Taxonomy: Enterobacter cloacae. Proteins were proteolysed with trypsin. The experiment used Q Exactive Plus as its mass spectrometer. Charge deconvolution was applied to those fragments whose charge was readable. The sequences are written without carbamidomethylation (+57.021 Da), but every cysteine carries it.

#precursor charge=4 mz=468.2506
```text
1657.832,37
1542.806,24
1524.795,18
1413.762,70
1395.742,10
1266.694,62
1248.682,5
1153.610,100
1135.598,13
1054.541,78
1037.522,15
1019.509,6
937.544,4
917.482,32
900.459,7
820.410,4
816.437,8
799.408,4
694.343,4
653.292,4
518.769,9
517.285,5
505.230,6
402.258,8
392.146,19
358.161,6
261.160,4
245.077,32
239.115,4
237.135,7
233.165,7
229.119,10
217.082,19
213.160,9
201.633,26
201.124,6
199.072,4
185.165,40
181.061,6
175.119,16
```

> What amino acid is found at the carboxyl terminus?
R, arginine.

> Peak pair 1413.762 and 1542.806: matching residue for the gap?
Delta = 129.044; match: glutamate (E) (residue mass 129.043).

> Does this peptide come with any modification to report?
No, nothing to report.

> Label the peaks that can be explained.
| m/z | ion |
|---|---|
| 175.119 | y1 |
| 402.258 | y3 |
| 201.633 | y3++ |
| 517.285 | y4 |
| 917.482 | y8 |
| 1153.610 | y10 |
| 1266.694 | y11 |
| 1413.762 | y12 |
| 1542.806 | y13 |
| 1657.832 | y14 |
| 213.160 | b2 |
| 799.408 | y7-NH3 |
| 900.459 | y8-NH3 |
| 1037.522 | y9-NH3 |
| 1135.598 | y10-H2O |
| 1248.682 | y11-H2O |
| 1395.742 | y12-H2O |
| 1524.795 | y13-H2O |
| 820.410 | y14-H2O++ |
| 185.165 | a2 |
| 201.124 | internal LD-CO |
| 217.082 | internal DE-CO |
| 229.119 | internal LD |
| 233.165 | internal FI-CO |
| 237.135 | internal VH |
| 239.115 | internal HT |
| 245.077 | internal DE |
| 261.160 | internal FI |
| 358.161 | internal LDE |
| 392.146 | internal DEF |
| 505.230 | internal LDEF |

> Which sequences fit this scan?
VLDEFIVHTLGEDARR - 99%